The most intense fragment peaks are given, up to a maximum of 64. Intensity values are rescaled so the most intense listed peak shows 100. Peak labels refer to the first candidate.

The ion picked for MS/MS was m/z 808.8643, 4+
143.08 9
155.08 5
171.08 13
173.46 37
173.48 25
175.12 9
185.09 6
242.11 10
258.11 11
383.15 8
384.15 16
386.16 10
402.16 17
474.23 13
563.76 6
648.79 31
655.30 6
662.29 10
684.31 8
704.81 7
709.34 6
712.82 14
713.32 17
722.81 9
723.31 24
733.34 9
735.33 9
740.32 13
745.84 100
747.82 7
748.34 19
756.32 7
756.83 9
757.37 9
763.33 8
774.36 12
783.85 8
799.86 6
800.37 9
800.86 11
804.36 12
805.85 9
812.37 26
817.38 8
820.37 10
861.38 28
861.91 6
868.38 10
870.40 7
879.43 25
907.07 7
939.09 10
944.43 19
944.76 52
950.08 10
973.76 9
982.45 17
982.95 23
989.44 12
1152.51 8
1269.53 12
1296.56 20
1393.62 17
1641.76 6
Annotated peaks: y1 at 175.12; y4 at 474.23; y6 at 662.29; y7 at 733.34; y8 at 804.36; y9 at 861.38; y10 at 989.44; y11^2 at 563.76; y13 at 1296.56; y13^2 at 648.79; y14^2 at 684.31; y15^2 at 712.82; y16^2 at 748.34; y17^2 at 783.85; y18^2 at 812.37; y19^2 at 861.91; y22^2 at 982.45; y22^3 at 655.30; y31^3 at 944.43; b2 at 171.08; b3 at 258.11; b5 at 402.16; b14 at 1269.53; b5-H2O at 384.15; a2 at 143.08; int(P[Oxidation]GA) at 242.11; int(P[Oxidation]GPD) at 383.15; y15^2 13C at 713.32; y31^3 13C at 944.76; y22^2 13C at 982.95
Best hit: GP[Oxidation]SGSP[Oxidation]GPDGNKGEP[Oxidation]GAVGAAGAP[Oxidation]GHQGAAGMP[Oxidation]GER (confidence 0.65)

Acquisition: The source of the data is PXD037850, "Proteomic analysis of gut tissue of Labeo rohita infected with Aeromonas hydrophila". Taxonomy: Labeo rohita. Experimental condition: material: intestine tissue; treatment: vehicle (PBS injection); time: 48 hours post infection. Proteolytic enzyme: trypsin. Fragment spectra were generated by HCD and measured on Orbitrap Fusion.